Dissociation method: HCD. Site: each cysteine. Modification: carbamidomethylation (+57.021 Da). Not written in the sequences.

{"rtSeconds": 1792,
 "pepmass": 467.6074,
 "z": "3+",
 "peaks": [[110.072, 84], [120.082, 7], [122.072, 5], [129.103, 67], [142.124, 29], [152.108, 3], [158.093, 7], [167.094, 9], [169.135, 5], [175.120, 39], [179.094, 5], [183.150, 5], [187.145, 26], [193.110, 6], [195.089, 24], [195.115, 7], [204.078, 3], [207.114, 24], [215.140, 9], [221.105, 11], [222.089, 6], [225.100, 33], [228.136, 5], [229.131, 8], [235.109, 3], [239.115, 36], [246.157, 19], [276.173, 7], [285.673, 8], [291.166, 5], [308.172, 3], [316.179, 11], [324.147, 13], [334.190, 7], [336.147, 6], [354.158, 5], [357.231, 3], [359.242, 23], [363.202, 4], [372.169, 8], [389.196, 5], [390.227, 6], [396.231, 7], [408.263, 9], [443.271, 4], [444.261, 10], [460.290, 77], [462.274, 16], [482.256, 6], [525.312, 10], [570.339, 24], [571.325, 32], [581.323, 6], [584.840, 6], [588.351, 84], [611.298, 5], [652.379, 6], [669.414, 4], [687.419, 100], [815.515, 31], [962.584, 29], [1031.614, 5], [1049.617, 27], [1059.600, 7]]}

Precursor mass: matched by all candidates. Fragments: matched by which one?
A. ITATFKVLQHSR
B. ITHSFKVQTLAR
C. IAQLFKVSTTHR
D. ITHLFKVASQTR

B, sequence ITHSFKVQTLAR. Ion types: b and y; matched: 3 for A, 12 for B, 2 for C and 4 for D.

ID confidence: 99%
Peak annotations: imm H (110.072), imm F (120.082), y_1-NH3+ (158.093), y_1+ (175.120), a_2+ (187.145), internal SF-CO (207.114), b_2+ (215.140), internal TH-H2O (221.105), internal HS (225.100), internal VQ (228.136), y_2-NH3+ (229.131), internal SF (235.109), internal TH (239.115), y_2+ (246.157), internal FK (276.173), y_5-H2O++ (285.673), b_3-H2O+ (334.190), internal HSF-H2O (354.158), y_3+ (359.242), internal SFK (363.202), internal HSF (372.169), y_10+++ (396.231), y_7++ (408.263), y_4+ (460.290), internal SFKV (462.274), y_9++ (525.312), y_5-H2O+ (570.339), y_5-NH3+ (571.325), y_10-H2O++ (584.840), y_5+ (588.351), y_6-H2O+ (669.414), y_6+ (687.419), y_7+ (815.515), y_8+ (962.584), y_9-H2O+ (1031.614), y_9+ (1049.617)